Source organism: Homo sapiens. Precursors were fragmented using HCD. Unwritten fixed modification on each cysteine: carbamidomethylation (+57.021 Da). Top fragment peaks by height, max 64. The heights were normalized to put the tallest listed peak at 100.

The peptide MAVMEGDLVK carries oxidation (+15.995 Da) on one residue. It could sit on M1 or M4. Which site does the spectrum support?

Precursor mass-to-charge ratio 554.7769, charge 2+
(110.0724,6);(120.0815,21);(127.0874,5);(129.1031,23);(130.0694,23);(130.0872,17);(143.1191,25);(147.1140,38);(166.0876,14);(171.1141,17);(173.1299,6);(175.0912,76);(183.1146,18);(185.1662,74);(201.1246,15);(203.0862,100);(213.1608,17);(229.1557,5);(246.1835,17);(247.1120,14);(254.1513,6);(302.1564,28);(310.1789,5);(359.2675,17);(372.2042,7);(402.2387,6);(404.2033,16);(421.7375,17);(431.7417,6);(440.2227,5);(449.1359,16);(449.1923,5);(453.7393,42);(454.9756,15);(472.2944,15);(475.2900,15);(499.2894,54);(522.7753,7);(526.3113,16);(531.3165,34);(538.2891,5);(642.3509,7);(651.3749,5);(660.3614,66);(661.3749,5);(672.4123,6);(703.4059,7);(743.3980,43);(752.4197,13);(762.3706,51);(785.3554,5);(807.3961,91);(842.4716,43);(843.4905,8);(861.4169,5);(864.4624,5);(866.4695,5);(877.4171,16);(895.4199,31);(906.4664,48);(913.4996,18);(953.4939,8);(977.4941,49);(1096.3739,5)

The modification lies on M4, hence MAVM(+15.99)EGDLVK. Localization to M4 is in line with b2 at 203.0862, y7 at 807.3961 and y9 at 977.4941; localization to M1 is not.

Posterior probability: 0.99
Peak labels:
b2	203.0862
y7	807.3961
a2	175.0912
int(LV-CO)	185.1662
y6	660.3614
y9	977.4941
y8	906.4664
y8-CH4SO	842.4716
y7-CH4SO	743.3980
y8^2	453.7393
y1	147.1140
y5	531.3165
b3	302.1564
int(AV-CO)	143.1191
y1-H2O	129.1031
y9-CH4SO	913.4996
y3	359.2675
y8-CH4SO^2	421.7375
y2	246.1835
int(AV)	171.1141
int(LV)	213.1608
y1-NH3	130.0872
y7^2	404.2033
int(M(+15.99)EGD)	449.1359
int(VM(+15.99))	247.1120
y6-H2O	642.3509
y7-CH4SO^2	372.2042
precursor-CH4SO^2	522.7753
y2-NH3	229.1557
b4	449.1923